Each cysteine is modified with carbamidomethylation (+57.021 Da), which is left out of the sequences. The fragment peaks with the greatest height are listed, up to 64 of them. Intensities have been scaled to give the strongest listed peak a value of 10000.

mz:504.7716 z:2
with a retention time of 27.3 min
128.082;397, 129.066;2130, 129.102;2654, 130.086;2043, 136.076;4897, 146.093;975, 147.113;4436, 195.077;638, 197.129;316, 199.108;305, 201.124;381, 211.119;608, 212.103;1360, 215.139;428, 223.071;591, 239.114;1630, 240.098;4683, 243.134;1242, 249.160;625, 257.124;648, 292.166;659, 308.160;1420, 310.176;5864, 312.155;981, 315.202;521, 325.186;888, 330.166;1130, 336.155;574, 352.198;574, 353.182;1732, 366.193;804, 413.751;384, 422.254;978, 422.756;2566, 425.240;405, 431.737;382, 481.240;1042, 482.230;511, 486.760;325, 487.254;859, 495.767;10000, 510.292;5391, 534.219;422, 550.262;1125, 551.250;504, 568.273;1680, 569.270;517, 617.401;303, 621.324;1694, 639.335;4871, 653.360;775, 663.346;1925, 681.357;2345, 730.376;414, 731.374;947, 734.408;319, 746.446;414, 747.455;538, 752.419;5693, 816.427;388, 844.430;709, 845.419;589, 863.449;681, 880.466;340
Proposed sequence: QQLESLYK
P(correct): 99%
Competing matches: nothing close
Molecular formula: C45H73N11O15
Calculated mass: 1007.5288 Da
Precursor mass error: -0.1 ppm
Explained intensity: 71%
Bonds covered: 5 of 7
Measured neutral mass: 1007.529 Da
Order not shown by the fragments: S5-L6
Ion assignments: 147.113 (y1+); 310.176 (y2+); 510.292 (y4+); 639.335 (y5+); 752.419 (y6+); 257.124 (b2+); 129.102 (y1-H2O+); 130.086 (y1-NH3+); 292.166 (y2-H2O+); 621.324 (y5-H2O+); 734.408 (y6-H2O+); 863.449 (y7-NH3+); 431.737 (y7-H2O++); 239.114 (b2-H2O+); 240.098 (b2-NH3+); 352.198 (b3-H2O+); 353.182 (b3-NH3+); 481.240 (b4-H2O+); 568.273 (b5-H2O+); 681.357 (b6-H2O+); 495.767 (prec-H2O++); 201.124 (internal-SL); 215.139 (internal-LE-CO); 243.134 (internal-LE); 312.155 (internal-LES-H2O); 330.166 (internal-LES); 136.076 (immonium Y)

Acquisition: Sample conditions: run type: standard. Fragmentation was done with HCD. The peptides are synthetic standards.